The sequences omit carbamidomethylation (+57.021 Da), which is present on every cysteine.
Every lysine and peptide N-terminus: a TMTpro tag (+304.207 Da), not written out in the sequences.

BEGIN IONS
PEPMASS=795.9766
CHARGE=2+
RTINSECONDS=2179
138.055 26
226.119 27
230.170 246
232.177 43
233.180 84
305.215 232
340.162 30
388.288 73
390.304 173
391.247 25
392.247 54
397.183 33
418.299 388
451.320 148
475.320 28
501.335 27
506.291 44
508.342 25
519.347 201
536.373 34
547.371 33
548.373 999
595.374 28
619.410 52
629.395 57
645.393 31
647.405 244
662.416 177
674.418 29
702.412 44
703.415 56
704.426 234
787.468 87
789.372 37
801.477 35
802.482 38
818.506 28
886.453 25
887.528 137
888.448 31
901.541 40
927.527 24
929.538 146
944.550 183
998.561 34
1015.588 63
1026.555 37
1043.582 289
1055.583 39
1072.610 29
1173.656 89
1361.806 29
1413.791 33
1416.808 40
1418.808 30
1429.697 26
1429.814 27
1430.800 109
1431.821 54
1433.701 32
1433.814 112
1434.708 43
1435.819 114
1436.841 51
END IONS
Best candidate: LTQGPQNPK
Probability correct: 99%
Mods: only the fixed ones
Calculated monoisotopic mass: 1589.9386 Da
Precursor error: +0.0 ppm
Explained intensity: 71%
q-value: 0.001
Source protein: Acyl-coenzyme A thioesterase 9, mitochondrial (ACOT9, Q9Y305)
Location: 22-30
Order not shown by the fragments: none
Fragment annotation:
548.373 y2
418.299 b1
1043.582 b7
647.405 b3
704.426 b4
305.215 intact tag
519.347 b2
944.550 y6
662.416 y3
390.304 a1
451.320 y1
929.538 b6
887.528 y5
1173.656 y8
787.468 p-NH3(2+)
1015.588 a7
629.395 b3-H2O
619.410 a3
901.541 a6
1055.583 y7-NH3
1026.555 b7-NH3
801.477 b5
397.183 internal-GPQN
645.393 y3-NH3
340.162 internal-PQN
1072.610 y7
501.335 b2-H2O
226.119 internal-PQ
927.527 y6-NH3

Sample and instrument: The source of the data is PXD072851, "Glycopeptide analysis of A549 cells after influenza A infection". Experimental condition: organism: Homo sapiens; influenza A virus; strain: A549; material: cells; fraction: F14. Digestion protease: trypsin. Fragmentation | HCD.